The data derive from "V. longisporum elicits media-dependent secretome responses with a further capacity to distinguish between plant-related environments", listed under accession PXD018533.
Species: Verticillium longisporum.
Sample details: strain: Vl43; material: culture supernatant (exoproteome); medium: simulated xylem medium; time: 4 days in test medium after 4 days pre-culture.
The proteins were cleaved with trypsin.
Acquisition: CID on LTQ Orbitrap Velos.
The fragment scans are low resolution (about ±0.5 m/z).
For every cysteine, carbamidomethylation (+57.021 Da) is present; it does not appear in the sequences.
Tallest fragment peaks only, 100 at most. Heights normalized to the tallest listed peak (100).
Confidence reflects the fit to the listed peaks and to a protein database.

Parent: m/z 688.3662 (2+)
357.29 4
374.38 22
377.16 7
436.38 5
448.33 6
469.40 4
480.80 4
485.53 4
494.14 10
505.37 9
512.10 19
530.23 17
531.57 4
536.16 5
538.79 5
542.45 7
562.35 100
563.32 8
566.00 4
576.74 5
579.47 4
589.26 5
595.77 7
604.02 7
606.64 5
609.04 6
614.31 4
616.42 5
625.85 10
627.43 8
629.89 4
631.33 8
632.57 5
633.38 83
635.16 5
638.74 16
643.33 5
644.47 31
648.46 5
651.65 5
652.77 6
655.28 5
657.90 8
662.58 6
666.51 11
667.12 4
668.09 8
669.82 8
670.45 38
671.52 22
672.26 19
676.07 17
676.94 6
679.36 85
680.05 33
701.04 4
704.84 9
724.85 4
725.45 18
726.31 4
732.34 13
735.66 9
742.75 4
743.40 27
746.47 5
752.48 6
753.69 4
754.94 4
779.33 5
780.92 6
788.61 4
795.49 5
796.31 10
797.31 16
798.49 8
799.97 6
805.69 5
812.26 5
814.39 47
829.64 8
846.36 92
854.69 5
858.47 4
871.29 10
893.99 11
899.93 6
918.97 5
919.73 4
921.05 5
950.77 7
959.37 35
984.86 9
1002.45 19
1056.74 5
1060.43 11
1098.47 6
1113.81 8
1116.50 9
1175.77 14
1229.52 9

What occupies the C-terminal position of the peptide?
It is lysine (K).

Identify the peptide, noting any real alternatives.
VTDTINVAGMNLK
Match confidence: very high

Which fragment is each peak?
562.35 -> y5 | 846.36 -> y8 | 679.36 -> precursor-18^2+ | 633.38 -> y6 | 814.39 -> b8 | 959.37 -> y9 | 644.47 -> b6 | 743.40 -> b7 | 374.38 -> y3 | 512.10 -> b5-18 | 1002.45 -> b10 | 725.45 -> b7-18 | 530.23 -> b5 | 797.31 -> b8-17 | 638.74 -> y12^2+ | 1175.77 -> y11 | 732.34 -> y7 | 1060.43 -> y10 | 871.29 -> b9 | 796.31 -> b8-18 | 1116.50 -> b11 | 505.37 -> y4 | 1229.52 -> b12 | 563.32 -> y5 M+1 | 798.49 -> b8-17 M+1 | 1098.47 -> b11-18

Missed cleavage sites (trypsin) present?
Count: 0.

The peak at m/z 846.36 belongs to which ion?
The peak at m/z 846.36 comes from y8, that is, the last 8 residues (NVAGMNLK), charge 1+.